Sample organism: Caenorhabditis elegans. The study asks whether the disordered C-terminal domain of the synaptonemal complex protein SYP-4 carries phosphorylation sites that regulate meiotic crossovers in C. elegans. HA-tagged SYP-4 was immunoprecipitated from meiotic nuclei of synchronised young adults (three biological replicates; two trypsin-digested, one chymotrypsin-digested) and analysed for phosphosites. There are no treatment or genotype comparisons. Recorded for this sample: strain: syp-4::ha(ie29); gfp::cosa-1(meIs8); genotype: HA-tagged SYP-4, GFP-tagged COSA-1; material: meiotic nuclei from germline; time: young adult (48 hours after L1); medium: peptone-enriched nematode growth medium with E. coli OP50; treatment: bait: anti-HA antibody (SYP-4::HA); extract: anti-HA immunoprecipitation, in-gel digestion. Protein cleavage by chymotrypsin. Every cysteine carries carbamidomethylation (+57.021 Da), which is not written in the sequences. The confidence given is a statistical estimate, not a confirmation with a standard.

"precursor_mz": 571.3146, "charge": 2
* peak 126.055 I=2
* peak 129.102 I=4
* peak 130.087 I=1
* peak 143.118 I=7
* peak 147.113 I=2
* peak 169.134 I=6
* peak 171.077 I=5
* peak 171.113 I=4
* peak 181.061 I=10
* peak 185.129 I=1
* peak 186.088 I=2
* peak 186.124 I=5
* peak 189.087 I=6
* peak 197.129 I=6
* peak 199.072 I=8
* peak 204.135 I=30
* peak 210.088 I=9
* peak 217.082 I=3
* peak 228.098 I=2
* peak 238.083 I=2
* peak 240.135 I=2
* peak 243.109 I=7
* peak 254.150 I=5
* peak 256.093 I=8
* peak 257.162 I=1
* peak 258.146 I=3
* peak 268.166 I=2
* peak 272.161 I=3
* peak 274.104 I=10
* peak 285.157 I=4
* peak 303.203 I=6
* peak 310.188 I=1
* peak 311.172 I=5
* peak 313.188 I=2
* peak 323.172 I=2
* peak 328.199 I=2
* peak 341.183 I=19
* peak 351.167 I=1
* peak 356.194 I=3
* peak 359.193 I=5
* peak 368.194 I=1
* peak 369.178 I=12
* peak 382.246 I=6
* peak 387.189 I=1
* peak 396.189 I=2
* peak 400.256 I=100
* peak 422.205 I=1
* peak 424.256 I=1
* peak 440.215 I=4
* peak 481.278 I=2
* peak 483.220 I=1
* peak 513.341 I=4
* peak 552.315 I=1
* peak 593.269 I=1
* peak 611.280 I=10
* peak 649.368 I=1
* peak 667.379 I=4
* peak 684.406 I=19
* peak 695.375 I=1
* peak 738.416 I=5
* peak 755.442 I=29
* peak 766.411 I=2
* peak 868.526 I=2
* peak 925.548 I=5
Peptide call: ESGLANGLPVGK (almost certain, 99%)
Mods: none
Calculated monoisotopic mass: 1140.6139 Da
Precursor mass error: +0.7 ppm
Explained intensity: 81%
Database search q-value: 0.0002
From protein: 32 kDa beta-galactoside-binding lectin (lec-1, P36573)
Position in protein: 153-164
Protein's organism: Caenorhabditis elegans
Observed mass: 1140.615 Da
Termini: one end was not made by the enzyme
Stretches of unproven order: E1-S2, N6-G7
Peak assignments: 129.10: y1-H2O; 130.09: y1-NH3; 143.12: internal-GL-CO; 147.11: y1; 169.13: internal-PV-CO; 171.11: internal-GL; 185.13: internal-LA; 186.09: internal-AN; 186.12: y2-H2O; 189.09: a2; 197.13: internal-PV; 199.07: b2-H2O; 204.14: y2; 217.08: b2; 240.14: internal-SGL-H2O; 243.11: internal-ANG; 254.15: internal-PVG; 256.09: b3-H2O; 258.15: internal-SGL; 268.17: internal-GLP; 274.10: b3; 285.16: internal-NGL; 303.20: y3; 356.19: internal-GLAN; 359.19: a4; 369.18: b4-H2O; 382.25: y4-H2O; 387.19: b4; 400.26: y4; 440.22: b5-H2O; 513.34: y5; 611.28: b7-H2O; 667.38: y7-NH3; 684.41: y7; 738.42: y8-NH3; 755.44: y8; 868.53: y9; 925.55: y10